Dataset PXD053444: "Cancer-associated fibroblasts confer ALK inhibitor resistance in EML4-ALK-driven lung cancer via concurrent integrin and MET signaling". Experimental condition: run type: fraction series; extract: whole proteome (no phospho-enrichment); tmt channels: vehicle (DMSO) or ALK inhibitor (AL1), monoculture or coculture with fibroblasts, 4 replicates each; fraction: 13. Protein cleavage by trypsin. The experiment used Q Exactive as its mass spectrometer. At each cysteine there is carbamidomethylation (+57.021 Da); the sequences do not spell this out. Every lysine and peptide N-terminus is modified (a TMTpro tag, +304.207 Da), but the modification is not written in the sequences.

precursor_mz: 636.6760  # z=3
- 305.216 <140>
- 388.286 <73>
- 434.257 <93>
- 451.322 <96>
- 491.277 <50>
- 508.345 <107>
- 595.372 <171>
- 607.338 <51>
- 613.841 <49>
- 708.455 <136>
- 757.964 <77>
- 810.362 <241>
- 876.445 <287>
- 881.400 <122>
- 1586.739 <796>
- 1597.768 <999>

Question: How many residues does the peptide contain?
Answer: Its length is 11 residues.

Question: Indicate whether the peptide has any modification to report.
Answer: Negative.

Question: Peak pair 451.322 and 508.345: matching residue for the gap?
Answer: The two peaks differ by 57.023; this matches glycine (G), residue mass 57.021.

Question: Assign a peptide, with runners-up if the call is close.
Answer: ESCEAYRLSGK [0.99]

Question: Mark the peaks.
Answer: 810.36 b4 | 595.37 y3 | 305.22 whole tag | 708.46 y4 | 881.40 b5 | 508.35 y2 | 451.32 y1 | 434.26 b1

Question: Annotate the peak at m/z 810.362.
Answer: The annotation at m/z 810.362 is b4, which stands for the first 4 residues (ESCE), charge 1+.